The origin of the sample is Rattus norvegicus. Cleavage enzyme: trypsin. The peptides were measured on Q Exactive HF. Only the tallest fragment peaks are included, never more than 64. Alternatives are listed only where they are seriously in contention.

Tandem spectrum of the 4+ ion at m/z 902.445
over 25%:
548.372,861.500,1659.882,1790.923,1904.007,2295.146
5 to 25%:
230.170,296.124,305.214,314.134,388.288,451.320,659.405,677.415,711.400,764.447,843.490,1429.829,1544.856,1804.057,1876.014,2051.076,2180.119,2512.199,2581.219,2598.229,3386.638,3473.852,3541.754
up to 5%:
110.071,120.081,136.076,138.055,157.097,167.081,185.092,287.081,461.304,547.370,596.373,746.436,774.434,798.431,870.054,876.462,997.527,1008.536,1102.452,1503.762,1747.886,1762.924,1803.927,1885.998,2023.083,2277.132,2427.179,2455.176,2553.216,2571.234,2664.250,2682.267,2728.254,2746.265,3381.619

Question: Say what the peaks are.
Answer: 451.320 is y1, 548.372 is y2, 677.415 is y3, 764.447 is y4, 861.500 is y5, 1008.536 is y6, 596.373 is b2, 711.400 is b3, 798.431 is b4, 997.527 is b6, 1429.829 is b7, 1544.856 is b8, 1659.882 is b9, 1790.923 is b10, 1904.007 is b11, 2051.076 is b12, 2180.119 is b13, 2295.146 is b14, 2455.176 is b15, 2512.199 is b16, 2746.265 is b18, 659.405 is y3-H2O, 746.436 is y4-H2O, 843.490 is y5-H2O, 1885.998 is b11-H2O, 2277.132 is b14-H2O, 2581.219 is b17-H2O, 2682.267 is b18-CH4SO, 2728.254 is b18-H2O, 1762.924 is a10, 1876.014 is a11, 2023.083 is a12, 2427.179 is a15, 157.097 is internal PS-CO, 167.081 is internal PS-H2O, 185.092 is internal PS, 296.124 is internal PSE-H2O, 314.134 is internal PSE, 120.081 is immonium F, 136.076 is immonium Y, 305.214 is tag ion

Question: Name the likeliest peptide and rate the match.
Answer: YK[+304.2071]DSAQK[+304.2071]DDMIFEDC[+57.0215]GSM[+15.9949]PSEPK[+304.2071] (99%)